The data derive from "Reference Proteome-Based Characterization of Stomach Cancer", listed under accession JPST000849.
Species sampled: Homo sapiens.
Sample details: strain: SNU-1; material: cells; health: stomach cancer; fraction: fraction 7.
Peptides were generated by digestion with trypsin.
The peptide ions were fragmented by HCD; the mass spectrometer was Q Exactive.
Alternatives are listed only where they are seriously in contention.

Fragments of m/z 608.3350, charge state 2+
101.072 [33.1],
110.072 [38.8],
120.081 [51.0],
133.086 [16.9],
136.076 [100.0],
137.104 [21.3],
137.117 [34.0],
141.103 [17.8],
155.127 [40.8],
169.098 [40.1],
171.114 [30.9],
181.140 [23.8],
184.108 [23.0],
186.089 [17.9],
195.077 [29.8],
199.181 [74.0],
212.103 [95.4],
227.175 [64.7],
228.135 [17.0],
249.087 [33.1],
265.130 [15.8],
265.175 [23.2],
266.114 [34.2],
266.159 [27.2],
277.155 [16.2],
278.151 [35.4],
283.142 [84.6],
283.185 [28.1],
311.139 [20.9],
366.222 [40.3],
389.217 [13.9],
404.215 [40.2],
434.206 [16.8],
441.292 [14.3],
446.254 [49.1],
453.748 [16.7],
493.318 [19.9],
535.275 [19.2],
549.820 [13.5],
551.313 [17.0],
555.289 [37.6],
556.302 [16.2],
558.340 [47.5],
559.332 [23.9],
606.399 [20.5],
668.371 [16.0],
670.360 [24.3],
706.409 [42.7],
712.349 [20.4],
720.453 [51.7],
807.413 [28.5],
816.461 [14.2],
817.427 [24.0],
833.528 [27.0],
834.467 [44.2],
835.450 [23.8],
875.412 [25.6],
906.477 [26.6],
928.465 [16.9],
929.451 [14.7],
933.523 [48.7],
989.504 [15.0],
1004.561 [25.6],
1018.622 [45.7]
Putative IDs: {"NPAVQFLYQK[+8.0142]": "very high"}
Modified residues: a heavy SILAC label on K10; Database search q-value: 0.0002; Precursor neutral mass: 1214.655 Da
Peaks accounted for: 101.07 Imm-Q | 120.08 Imm-F | 136.08 Imm-Y | 137.12 y1-H2O | 155.13 y1 | 184.11 a2 | 195.08 b2-NH3 | 212.10 b2 | 265.13 b3-H2O | 265.18 y2-H2O | 266.11 b3-NH3 | 266.16 y2-NH3 | 283.14 b3 | 283.19 y2 | 389.22 internal QFL | 446.25 y3 | 551.31 y9 2+ | 559.33 y4 | 706.41 y5 | 817.43 y6-NH3 | 834.47 y6 | 933.52 y7 | 1004.56 y8